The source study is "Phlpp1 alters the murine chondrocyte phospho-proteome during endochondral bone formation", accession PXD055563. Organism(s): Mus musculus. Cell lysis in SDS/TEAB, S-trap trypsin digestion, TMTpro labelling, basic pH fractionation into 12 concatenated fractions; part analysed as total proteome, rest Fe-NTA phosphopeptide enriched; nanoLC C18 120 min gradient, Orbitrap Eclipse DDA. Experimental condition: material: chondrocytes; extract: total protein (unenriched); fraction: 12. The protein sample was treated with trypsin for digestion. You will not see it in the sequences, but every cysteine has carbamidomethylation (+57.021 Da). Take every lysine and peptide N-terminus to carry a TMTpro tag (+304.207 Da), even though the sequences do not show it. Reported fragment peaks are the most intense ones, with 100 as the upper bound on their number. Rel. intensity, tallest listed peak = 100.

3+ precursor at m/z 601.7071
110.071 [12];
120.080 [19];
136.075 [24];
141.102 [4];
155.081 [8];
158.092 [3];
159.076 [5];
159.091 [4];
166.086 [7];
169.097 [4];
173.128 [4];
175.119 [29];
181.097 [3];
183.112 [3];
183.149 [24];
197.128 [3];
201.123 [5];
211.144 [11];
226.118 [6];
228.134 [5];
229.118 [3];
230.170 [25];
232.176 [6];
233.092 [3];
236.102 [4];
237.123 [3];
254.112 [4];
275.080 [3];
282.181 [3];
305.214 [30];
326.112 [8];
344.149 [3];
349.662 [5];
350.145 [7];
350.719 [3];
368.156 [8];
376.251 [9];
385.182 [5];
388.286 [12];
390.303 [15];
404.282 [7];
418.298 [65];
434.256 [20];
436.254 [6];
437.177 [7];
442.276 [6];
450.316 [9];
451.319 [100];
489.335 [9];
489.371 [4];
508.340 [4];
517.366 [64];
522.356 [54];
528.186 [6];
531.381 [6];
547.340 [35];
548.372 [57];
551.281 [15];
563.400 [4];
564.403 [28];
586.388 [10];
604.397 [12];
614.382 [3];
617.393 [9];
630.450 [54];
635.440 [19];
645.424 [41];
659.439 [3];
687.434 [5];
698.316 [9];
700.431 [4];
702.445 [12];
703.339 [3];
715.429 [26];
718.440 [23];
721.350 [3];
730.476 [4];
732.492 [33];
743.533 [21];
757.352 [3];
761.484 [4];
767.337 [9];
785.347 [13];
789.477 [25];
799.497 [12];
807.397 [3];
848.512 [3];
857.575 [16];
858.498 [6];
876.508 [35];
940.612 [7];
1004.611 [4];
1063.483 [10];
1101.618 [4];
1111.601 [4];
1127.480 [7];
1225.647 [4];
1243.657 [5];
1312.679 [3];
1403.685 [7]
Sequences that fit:
- LVLLNM(+15.99)PGPPK: very strong
Monoisotopic mass: 1802.0985 Da
Precursor mass error: +0.5 ppm
Backbone bonds with an ion: 10 of 10
Stretches of unproven order: none
Assigned peaks: 451.319 = y1, 418.298 = b1, 517.366 = b2, 548.372 = y2, 630.450 = b3, 645.424 = y3, 305.214 = cleaved tag, 743.533 = b4, 857.575 = b5, 390.303 = a1, 702.445 = y4, 799.497 = y5, 940.612 = b6-64, 1004.611 = b6, 489.371 = a2